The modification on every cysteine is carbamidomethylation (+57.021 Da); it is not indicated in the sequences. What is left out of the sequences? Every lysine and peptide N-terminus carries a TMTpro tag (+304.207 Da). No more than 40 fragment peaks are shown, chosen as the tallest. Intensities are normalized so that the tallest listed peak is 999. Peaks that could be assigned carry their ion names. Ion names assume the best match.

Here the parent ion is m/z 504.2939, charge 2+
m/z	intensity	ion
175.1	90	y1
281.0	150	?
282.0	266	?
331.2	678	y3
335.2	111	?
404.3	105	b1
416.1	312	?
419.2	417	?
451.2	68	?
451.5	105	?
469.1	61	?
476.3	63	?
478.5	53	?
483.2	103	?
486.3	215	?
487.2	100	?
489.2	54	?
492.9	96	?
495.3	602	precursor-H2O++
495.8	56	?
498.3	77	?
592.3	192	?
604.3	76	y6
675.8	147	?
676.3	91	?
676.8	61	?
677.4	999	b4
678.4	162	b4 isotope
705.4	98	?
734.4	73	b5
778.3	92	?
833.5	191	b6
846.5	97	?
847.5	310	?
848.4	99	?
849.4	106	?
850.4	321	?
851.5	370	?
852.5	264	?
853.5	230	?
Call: VSADGVR
P(correct): 60%
Next best: none
Observed mass: 1006.573 Da

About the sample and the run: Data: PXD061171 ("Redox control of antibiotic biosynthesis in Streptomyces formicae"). The material is from Streptomyces formicae. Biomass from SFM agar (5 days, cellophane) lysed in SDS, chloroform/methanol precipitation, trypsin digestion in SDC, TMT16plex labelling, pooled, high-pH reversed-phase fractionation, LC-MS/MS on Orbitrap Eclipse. Sample conditions: material: whole-cell biomass; medium: SFM agar; time: 5 days growth. Proteins were cut into peptides with trypsin. Which instrument and fragmentation? Orbitrap Eclipse and CID. Fragment masses are of low resolution, good to about 0.5 m/z.